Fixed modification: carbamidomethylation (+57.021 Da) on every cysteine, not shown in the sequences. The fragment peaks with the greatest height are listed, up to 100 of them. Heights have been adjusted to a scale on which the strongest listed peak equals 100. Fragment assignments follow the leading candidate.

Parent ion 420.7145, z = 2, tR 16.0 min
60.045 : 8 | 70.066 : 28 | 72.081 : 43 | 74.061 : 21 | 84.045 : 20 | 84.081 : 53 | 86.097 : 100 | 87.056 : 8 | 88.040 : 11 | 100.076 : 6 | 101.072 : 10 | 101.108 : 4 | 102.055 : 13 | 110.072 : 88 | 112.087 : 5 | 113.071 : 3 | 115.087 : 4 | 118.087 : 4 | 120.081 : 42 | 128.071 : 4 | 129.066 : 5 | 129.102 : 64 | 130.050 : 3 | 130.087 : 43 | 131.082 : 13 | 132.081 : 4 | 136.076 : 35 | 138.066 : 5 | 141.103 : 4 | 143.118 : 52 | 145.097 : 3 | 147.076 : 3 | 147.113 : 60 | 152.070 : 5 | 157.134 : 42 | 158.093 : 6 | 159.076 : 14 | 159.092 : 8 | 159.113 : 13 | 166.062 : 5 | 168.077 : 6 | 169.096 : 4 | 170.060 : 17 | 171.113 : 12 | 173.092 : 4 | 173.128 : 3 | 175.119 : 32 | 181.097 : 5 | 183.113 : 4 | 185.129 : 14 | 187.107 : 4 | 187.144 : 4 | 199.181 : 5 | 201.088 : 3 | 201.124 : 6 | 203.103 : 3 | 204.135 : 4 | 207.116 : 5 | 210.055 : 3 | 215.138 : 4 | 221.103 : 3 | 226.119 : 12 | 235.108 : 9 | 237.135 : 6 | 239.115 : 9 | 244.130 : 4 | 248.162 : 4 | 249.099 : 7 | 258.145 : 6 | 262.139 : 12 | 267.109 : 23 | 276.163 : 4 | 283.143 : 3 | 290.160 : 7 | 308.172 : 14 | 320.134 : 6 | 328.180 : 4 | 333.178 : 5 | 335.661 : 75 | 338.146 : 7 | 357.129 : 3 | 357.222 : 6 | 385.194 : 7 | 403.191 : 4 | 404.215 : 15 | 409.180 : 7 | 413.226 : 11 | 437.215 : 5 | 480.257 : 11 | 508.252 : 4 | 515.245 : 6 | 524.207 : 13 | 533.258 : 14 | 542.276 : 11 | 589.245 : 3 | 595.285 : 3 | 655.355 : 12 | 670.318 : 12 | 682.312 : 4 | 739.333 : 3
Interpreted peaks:
147.113: y1+
262.139: y2+
333.178: y3+
404.215: y4+
533.258: y5+
670.318: y6+
335.661: y6++
385.194: y7++
171.113: b2+
308.172: b3+
437.215: b4+
508.252: b5+
129.102: y1-H2O+
130.087: y1-NH3+
244.130: y2-H2O+
515.245: y5-H2O+
290.160: b3-H2O+
143.118: a2+
480.257: a5+
320.134: int(HEA-H2O)
338.146: int(HEA)
72.081: immonium V
84.045: immonium E-H2O
84.081: immonium K-NH3
88.040: immonium D
101.108: immonium K
102.055: immonium E
110.072: immonium H
Peptide call: AVHEAADK
ID confidence: near certain, 99%
Modified residues: none; Error: +0.9 ppm; Explained intensity: 48%; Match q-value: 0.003; From protein: Interferon-related developmental regulator N-terminal domain-containing protein (CELE_F58B3.6, Q20965); Measured neutral mass: 839.414 Da

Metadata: Organisms in this study: Caenorhabditis elegans and Homo sapiens. Proteins were proteolysed with trypsin. Fragmentation: HCD; instrument: Q Exactive HF.